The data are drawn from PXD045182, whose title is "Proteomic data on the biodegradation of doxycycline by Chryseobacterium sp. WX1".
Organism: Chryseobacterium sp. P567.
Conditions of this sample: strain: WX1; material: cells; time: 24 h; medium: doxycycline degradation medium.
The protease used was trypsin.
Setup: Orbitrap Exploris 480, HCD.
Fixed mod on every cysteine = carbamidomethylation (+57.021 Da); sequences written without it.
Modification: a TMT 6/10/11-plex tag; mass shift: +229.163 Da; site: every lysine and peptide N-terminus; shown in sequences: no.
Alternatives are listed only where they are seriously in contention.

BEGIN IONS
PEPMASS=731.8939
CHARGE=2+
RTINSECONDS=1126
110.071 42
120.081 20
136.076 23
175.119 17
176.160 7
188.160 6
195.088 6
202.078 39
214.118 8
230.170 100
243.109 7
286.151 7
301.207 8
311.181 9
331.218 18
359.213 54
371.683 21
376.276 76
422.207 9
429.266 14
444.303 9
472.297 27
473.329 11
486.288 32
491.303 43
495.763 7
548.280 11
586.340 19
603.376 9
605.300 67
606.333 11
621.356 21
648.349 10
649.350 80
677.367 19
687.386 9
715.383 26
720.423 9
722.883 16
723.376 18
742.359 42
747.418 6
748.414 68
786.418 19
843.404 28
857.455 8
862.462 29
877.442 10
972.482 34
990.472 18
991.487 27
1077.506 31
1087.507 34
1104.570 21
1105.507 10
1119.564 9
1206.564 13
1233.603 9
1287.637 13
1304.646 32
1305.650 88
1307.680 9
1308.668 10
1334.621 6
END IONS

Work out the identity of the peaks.
230.170 is whole tag; 376.276 is y1; 359.213 is b1; 491.303 is y2; 1087.507 is b8; 972.482 is b7; 472.297 is b2; 991.487 is y7; 715.383 is b4; 1104.570 is y8; 786.418 is b5; 677.367 is y4; 586.340 is b3; 723.376 is parent-NH3++; 331.218 is a1; 722.883 is parent-H2O++; 606.333 is y3; 877.442 is y6; 444.303 is a2; 687.386 is a4; 857.455 is b6

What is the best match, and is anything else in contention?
{"EINEAADDK": "99%"}
Probably co-isolated: AQGYVNQESFTHGSSAQR, charge 3, m/z 732.69; its peaks: 175.119 is y1; 429.266 is b2; 486.288 is b3; 548.280 is y5; 605.300 is y6; 649.350 is b4; 742.359 is y7; 748.414 is b5; 843.404 is y8; 862.462 is b6; 990.472 is y9; 1077.506 is y10; 1119.564 is b8